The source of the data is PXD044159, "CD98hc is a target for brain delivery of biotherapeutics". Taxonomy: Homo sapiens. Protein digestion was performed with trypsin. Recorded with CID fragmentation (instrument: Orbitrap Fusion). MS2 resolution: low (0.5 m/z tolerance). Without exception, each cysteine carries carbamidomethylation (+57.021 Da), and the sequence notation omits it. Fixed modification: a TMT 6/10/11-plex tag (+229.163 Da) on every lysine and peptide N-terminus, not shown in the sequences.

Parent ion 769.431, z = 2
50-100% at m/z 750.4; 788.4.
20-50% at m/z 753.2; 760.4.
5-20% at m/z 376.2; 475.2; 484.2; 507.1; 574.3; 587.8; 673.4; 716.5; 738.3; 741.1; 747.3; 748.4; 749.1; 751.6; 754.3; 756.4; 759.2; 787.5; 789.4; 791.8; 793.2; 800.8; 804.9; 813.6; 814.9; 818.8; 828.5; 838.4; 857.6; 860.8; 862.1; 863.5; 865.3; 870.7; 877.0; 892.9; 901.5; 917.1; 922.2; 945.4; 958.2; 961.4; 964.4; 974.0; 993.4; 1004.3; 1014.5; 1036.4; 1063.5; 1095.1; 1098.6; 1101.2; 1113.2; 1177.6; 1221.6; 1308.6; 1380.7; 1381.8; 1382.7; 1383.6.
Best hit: SSAVVDLLYWR
Confidence in the match: firm, 99%
Modifications: only the fixed ones
Formula: C69[13C]4H113N16[15N]O19
Theoretical neutral mass: 1536.8503 Da
Bonds covered: 8 of 10
Protein: Isoform B2 of Reticulon-4 (RTN4, Q9NQC3-5)
Location: 202-212
Species: Homo sapiens
Order not shown by the fragments: S2-A3, W10-R11
Fragment matches:
  376.2 a_2
  475.2 b_3
  507.1 y_3-NH3
  574.3 b_4
  673.4 b_5
  750.4 y_5
  788.4 b_6
  789.4 b_6 isotope
  865.3 y_6
  901.5 b_7
  964.4 y_7
  1014.5 b_8
  1063.5 y_8
  1177.6 b_9
  1221.6 y_10